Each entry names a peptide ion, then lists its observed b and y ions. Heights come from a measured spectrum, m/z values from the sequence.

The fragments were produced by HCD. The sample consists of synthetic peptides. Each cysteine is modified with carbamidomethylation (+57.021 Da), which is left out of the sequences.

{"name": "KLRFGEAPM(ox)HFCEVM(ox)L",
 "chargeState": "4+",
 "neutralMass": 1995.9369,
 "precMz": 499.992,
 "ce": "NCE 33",
 "mz": [540.59,132.10,810.38,497.57,401.73,592.31,665.84,279.14,444.23,745.86,859.91,395.21,523.78,573.61,450.26,366.21,802.46,731.42,398.29,1046.55,242.19,273.18,199.65,301.69],
 "intensity": [100.0,73.4,68.6,64.3,25.9,20.8,17.4,17.3,16.1,15.4,12.3,7.1,7.0,7.0,6.3,6.2,6.0,5.0,2.1,1.9,1.8,0.6,0.5,0.5],
 "ion": ["b13+++","y1","b13++","b12+++","b7++","b10++","b11++","y2","b11+++","b12++","b14++","b10+++","b9++","b14+++","b8++","b6++","b7","b6","b3","b9","b2","b4++","b3++","b5++"]}

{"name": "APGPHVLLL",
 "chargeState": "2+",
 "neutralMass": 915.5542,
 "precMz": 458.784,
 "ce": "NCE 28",
 "mz": [672.38,785.47,132.10,245.19,336.70,423.27,559.30,393.24,280.15,748.47,169.10,460.23,845.52,691.45,358.27,594.40,226.12,230.62,457.34,374.74],
 "intensity": [100.0,68.4,67.9,37.6,31.8,31.1,27.7,12.3,9.2,8.9,7.1,6.0,5.8,1.8,1.5,1.4,1.2,0.7,0.6,0.5],
 "ion": ["b7","b8","y1","y2","b7++","y8++","b6","b8++","b6++","y7","b2","b5","y8","y6","y3","y5","b3","b5++","y4","y7++"]}

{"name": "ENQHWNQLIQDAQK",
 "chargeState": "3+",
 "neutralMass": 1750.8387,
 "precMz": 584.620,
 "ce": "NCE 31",
 "mz": [702.38,589.29,937.39,815.46,461.24,346.21,469.20,809.33,147.11,275.17,509.21,1050.48,405.17,695.29,244.09,943.52,351.69],
 "intensity": [100.0,58.4,25.2,24.0,21.7,20.7,15.1,12.7,11.5,11.0,7.8,7.2,4.0,3.9,3.8,2.5,2.4],
 "ion": ["y6","y5","b7","y7","y4","y3","b7++","b6","y1","y2","b4","b8","b6++","b5","b2","y8","y6++"]}

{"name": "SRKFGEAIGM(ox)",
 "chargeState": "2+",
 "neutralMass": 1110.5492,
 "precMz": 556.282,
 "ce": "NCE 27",
 "mz": [223.07,889.49,166.05,445.25,776.40,946.51,705.37,336.16,473.76,388.71,519.30,407.20,372.24,244.14,576.33,868.42,593.26,740.33,353.19,536.24],
 "intensity": [100.0,83.3,43.9,40.6,38.9,34.8,21.8,16.8,12.6,11.4,7.8,7.2,4.9,3.2,3.1,2.9,2.5,2.0,1.8,1.5],
 "ion": ["y2","b8","y1","b8++","b7","b9","b6","y3","b9++","b7++","b4","y4","b3","b2","b5","y8","y6","y7","b6++","y5"]}

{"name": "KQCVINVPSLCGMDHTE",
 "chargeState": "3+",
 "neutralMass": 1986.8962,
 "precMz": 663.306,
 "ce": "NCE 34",
 "mz": [743.39,148.06,516.26,842.46,573.73,629.34,1146.46,689.26,849.29,386.17,1049.40,249.11,962.37,315.18,372.20,501.19,421.73,417.19,425.15,257.16,632.23,1026.54,258.63],
 "intensity": [100.0,96.5,80.6,72.3,68.1,56.2,53.0,50.9,50.8,42.0,29.5,21.1,18.0,16.6,16.6,15.4,14.1,11.2,9.2,9.1,6.2,5.4,3.3],
 "ion": ["b6","y1","b4","b7","y10++","b5","y10","y6","y7","y3","y9","y2","y8","b5++","b6++","y4","b7++","b3","y7++","b2","y5","b9","b4++"]}

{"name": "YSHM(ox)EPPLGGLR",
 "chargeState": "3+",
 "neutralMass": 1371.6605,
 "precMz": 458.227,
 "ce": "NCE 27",
 "mz": [402.25,381.15,612.38,515.33,429.68,664.24,355.22,761.29,306.70,345.22,175.12,332.62,709.44,388.16,535.20,486.22,605.31,288.20,251.10,561.79,268.10,838.48,201.63,985.51],
 "intensity": [100.0,56.8,47.6,40.8,32.6,19.6,18.3,18.2,10.0,6.3,6.2,4.9,4.8,4.2,3.9,2.7,1.9,1.3,0.8,0.7,0.7,0.5,0.5,0.5],
 "ion": ["y4","b6++","y6","y5","b7++","b5","y7++","b6","y6++","y3","y1","b5++","y7","b3","b4","b8++","y11++","y2","b2","y10++","b4++","y8","y4++","y9"]}

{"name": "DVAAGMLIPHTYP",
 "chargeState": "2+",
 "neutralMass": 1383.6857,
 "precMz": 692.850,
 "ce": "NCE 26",
 "mz": [116.07,614.29,286.14,215.10,727.38,1028.52,414.20,545.24],
 "intensity": [100.0,97.9,84.7,52.5,49.0,47.9,38.4,37.1],
 "ion": ["y1","y5","b3","b2","y6","y9","b5","b6"]}

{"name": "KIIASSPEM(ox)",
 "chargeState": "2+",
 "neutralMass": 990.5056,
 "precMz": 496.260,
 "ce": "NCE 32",
 "mz": [166.05,392.15,600.37,479.18,826.47,355.27,426.31,513.34,295.10,242.19,637.25,697.42,750.33,566.21],
 "intensity": [100.0,88.2,25.0,24.6,16.6,16.4,11.9,11.3,9.8,7.0,3.0,2.0,1.8,1.7],
 "ion": ["y1","y3","b6","y4","b8","b3","b4","b5","y2","b2","y6","b7","y7","y5"]}